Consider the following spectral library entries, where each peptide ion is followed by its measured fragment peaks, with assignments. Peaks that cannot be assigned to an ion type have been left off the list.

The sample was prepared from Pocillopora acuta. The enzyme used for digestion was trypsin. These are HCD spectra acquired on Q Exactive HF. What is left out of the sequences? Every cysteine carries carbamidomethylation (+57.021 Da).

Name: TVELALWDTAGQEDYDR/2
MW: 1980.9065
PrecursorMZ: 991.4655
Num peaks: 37
136.076 20 immonium Y
159.091 7 immonium W
173.129 30 a2
175.119 33 y1
183.114 5 b2-H2O
185.129 5 int(LA)
201.123 39 b2
215.139 11 int(EL-CO)
229.118 15 int(VE)
243.133 12 int(EL)
312.155 8 b3-H2O
314.172 12 int(ELA)
330.166 42 b3
342.203 10 int(VEL)
425.242 10 b4-H2O
443.251 19 b4
453.208 23 y3
496.277 34 b5-H2O
514.288 25 b5
568.232 11 y4
609.365 13 b6-H2O
627.379 7 b6
697.274 8 y5
813.454 5 b7
825.325 7 y6
882.357 38 y7
953.394 24 y8
1054.444 51 y9
1151.448 6 y10-H2O
1152.430 5 y10-NH3
1169.469 69 y10
1337.542 7 y11-H2O
1338.532 8 y11-NH3
1355.552 100 y11
1468.635 49 y12
1539.677 30 y13
1652.763 8 y14
Confidence in the match: 0.99